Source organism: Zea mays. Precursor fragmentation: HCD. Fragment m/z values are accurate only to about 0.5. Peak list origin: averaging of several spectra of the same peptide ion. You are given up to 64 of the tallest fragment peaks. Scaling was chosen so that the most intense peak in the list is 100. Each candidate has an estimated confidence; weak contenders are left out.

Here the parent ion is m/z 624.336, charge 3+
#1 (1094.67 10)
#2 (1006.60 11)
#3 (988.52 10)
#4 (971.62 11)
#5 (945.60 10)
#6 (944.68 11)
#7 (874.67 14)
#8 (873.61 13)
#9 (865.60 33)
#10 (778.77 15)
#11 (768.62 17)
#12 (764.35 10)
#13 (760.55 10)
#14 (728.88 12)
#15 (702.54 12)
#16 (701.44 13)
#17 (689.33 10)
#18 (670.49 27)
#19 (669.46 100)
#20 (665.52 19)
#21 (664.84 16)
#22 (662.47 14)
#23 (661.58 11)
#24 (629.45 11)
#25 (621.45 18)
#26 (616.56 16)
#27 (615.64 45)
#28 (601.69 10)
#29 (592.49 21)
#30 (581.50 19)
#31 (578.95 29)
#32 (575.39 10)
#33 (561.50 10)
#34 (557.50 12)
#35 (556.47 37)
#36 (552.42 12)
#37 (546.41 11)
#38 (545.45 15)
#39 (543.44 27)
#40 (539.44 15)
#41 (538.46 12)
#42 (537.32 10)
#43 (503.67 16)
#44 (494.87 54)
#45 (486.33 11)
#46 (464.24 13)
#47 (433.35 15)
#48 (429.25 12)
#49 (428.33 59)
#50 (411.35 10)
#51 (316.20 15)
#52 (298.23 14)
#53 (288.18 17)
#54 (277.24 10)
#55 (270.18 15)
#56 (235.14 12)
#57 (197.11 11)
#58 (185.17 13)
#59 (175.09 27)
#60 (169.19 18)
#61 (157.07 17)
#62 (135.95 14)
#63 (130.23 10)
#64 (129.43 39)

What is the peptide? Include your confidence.
  EWVKPHDNPVIQPVGR: 0.99

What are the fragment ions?
y6	669.46
y4	428.33
b8-H2O^2+	494.87
y5	556.47
y8	865.60
y6 M+1	670.49
b4 or b9-H2O^2+	543.44
y1	175.09
a2	288.18
y7	768.62
b8^2+	503.67
y12^2+	664.84
y8^2+	433.35
y14^2+	778.77
b2	316.20
b2-H2O	298.23
y13^2+	728.88
y4 M+1	429.25
b9^2+	552.42
y5 M+1	557.50
b8	1006.60
y10	1094.67
y4-NH3 or y11^3+	411.35

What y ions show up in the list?
y1, y4, y5, y6, y7, y8, y10, y12, y13 and y14.